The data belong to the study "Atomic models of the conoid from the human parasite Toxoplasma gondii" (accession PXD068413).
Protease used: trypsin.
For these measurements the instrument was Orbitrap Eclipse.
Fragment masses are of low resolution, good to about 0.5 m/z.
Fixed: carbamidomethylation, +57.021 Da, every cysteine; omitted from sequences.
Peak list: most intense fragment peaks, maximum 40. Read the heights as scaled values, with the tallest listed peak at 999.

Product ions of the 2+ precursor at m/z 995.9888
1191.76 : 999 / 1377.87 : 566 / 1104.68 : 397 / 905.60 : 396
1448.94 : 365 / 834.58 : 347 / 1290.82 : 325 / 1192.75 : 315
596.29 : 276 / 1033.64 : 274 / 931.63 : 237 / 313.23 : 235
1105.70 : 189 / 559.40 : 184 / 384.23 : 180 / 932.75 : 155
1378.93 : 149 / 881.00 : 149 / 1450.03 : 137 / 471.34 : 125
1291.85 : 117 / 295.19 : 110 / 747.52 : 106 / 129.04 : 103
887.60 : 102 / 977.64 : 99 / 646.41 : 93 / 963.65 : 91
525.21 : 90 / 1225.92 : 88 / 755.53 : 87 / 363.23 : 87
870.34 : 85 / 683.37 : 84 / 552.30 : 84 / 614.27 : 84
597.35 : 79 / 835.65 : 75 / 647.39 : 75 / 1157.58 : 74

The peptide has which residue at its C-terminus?
R, arginine.

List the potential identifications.
ETPSQASVSAQASTSPVTSR
Match confidence: 99%
Alternatives: nothing close

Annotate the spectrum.
363.23 y3, 559.40 y5, 596.29 b6-18 or y12^2, 614.27 b6, 646.41 y6, 683.37 b7-18, 747.52 y7, 834.58 y8, 835.65 y8 isotope, 881.00 y18^2, 887.60 b9, 905.60 y9, 931.63 y19^2, 1033.64 y10, 1104.68 y11, 1105.70 y11 isotope, 1157.58 b12, 1191.76 y12, 1192.75 y12 isotope, 1290.82 y13, 1291.85 y13 isotope, 1377.87 y14, 1378.93 y14 isotope, 1448.94 y15, 1450.03 y15 isotope

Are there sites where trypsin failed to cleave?
None present.

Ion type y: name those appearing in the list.
y3, y5, y6, y7, y8, y9, y10, y11, y12, y13, y14, y15, y18 and y19.

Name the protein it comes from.
Microtubule-associated protein RP/EB family, putative (TGME49_227650, S8G6B6), residues 176 to 195.

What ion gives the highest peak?
Ion y12 is the peak at m/z 1191.76: the last 12 residues (SAQASTSPVTSR), charge 1+.